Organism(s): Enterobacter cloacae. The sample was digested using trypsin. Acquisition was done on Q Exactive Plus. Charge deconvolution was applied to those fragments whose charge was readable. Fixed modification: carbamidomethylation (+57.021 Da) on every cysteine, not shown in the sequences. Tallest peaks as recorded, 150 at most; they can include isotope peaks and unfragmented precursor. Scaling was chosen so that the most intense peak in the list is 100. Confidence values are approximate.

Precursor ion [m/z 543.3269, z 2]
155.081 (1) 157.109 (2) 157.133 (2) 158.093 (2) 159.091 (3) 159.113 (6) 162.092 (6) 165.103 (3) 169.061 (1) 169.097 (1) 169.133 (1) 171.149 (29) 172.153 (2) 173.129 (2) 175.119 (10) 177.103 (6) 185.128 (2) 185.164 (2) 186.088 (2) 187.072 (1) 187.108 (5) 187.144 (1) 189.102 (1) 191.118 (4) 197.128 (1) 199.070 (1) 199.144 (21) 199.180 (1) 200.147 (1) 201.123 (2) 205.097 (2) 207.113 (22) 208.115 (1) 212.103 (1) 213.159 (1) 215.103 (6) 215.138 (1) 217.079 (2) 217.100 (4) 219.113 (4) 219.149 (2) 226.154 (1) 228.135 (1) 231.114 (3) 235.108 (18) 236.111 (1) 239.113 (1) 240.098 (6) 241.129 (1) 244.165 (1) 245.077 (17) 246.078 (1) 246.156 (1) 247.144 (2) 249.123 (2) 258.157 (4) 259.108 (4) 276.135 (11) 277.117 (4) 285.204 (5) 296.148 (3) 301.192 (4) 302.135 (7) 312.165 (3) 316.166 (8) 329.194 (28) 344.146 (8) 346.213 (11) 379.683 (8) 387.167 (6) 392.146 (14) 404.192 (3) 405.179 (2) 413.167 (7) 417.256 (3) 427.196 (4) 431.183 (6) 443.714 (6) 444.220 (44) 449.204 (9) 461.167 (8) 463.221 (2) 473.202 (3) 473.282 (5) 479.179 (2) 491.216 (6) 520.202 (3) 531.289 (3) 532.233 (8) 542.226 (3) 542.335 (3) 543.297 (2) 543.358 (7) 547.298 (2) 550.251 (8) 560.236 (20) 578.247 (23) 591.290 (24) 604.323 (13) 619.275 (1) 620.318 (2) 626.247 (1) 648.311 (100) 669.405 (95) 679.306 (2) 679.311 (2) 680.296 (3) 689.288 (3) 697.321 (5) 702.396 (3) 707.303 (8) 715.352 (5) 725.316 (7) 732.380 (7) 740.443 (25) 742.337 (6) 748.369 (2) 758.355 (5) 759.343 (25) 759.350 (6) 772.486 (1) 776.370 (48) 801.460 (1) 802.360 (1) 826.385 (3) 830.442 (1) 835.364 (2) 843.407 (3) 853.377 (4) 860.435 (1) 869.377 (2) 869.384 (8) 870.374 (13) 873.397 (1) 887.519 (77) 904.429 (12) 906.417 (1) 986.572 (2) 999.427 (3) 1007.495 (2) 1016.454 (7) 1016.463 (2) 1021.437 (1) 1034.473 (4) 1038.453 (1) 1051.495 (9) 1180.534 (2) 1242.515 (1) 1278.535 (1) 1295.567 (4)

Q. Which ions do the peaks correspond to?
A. 175.119 = y1 +R | 246.156 = y2 +A | 473.282 = y4 +NL | 669.405 = y6 +PV | 740.443 = y7 +A | 887.519 = y8 +F | 986.572 = y9 +V | 199.144 = b2 +VV | 346.213 = b3 +F | 157.109 = y1-H2O | 158.093 = y1-NH3 | 171.149 = a2 | 316.166 = internal FAP | 172.153 = a2 M+1 | 200.147 = b2 M+1

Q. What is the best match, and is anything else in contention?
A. VVFAPVNLAR [0.99]

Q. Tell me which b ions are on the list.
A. b2 and b3.

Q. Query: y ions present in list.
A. y1, y2, y4, y6, y7, y8 and y9.

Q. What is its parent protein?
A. Methyl-accepting chemotaxis protein (TUM16652_35300, A0ABD0BTV5), residues 210 to 219 (not unique: other genes encoding it, 1).

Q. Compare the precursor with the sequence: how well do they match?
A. The calculated m/z comes out at 543.3269, for an error of -0.1 ppm.